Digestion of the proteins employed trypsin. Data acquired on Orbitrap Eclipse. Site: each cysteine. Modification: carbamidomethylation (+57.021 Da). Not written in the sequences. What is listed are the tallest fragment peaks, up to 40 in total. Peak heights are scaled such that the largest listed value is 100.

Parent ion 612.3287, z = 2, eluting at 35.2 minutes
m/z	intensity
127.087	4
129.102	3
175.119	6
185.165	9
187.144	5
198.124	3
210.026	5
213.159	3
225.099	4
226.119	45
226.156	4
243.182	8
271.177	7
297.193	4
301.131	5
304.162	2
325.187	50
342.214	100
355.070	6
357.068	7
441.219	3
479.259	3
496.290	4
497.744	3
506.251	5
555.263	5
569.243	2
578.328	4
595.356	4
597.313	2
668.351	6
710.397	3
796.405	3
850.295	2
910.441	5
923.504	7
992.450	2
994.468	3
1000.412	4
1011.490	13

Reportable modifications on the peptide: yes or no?
No modification to report.

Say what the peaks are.
175.119 = y1, 304.162 = y2, 441.219 = y3, 555.263 = y4, 668.351 = y5, 796.405 = y6, 910.441 = y7, 1011.490 = y8, 506.251 = y8(2+), 213.159 = b2, 994.468 = y8-NH3, 185.165 = a2

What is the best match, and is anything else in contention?
1. LVTNQLNHER (99%)

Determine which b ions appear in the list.
b2.

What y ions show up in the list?
y1, y2, y3, y4, y5, y6, y7 and y8.

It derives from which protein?
Acyl-CoA dehydrogenase FadE26 (fadE26, I6YCA3), residues 239 to 248.